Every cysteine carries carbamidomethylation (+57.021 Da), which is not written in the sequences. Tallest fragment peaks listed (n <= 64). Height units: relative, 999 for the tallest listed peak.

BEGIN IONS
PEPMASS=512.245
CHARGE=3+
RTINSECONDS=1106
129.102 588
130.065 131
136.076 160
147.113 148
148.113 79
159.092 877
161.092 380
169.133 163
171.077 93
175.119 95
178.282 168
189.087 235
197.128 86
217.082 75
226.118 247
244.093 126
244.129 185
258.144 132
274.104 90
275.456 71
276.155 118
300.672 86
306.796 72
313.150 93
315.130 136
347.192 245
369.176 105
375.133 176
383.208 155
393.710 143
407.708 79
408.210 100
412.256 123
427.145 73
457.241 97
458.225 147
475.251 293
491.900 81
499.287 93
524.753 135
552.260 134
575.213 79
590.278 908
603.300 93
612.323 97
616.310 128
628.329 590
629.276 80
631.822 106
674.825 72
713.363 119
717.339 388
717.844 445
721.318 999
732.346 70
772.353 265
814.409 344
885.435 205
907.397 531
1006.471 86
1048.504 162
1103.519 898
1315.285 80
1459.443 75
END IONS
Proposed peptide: TSDKPVWMDQAEK
Confidence: secure
Mods: none
Molecular formula: C66H103N17O23S
From protein: Uncharacterized protein YbfA (ybfA, P0AAU3)
Organism: Escherichia coli
Residues whose order the peaks leave open: none
Peak identities:
129.10,y1-H2O
147.11,y1
159.09,Imm-W
161.09,a2
169.13,int. PV-CO
171.08,b2-H2O
189.09,b2
197.13,int. PV
244.09,int. DQ
244.13,int. DK
258.14,y2-H2O
276.16,y2
315.13,int. DQA
347.19,y3
375.13,int. MDQ
383.21,int. PVW
407.71,b7++
457.24,y4-H2O
458.23,y4-NH3
475.25,y4
552.26,y9++
590.28,y5
616.31,y10++
628.33,b6
629.28,int. PVWMD
717.34,y12++
717.84,y12++ isotope
721.32,y6
814.41,b7
907.40,y7
1006.47,y8
1103.52,y9

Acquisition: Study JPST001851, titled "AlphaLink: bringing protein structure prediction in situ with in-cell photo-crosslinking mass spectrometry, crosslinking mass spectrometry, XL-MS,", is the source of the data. The sample analysed here came from Escherichia coli. Photo-leucine labelled E. coli UV-crosslinked in cells; membrane enrichment, SDS-PAGE in-gel trypsin digestion, SCX then SEC fractionation; C18 nanoLC on Orbitrap Fusion Lumos, DDA, decision-tree HCD, Orbitrap MS2. The sample: run type: fraction series; strain: K12; material: cells; treatment: photo-leucine labelling and in-cell UV crosslinking; dose: 0.75 mM photo-leucine; time: 22 h growth; medium: M9 minimal medium with 0.2% glucose; extract: membrane fraction, crosslinked peptides enriched by SCX and SEC; fraction: SCX18_SEC6. Digestion of the proteins employed trypsin. Tandem mass spectra were obtained on Orbitrap Fusion Lumos.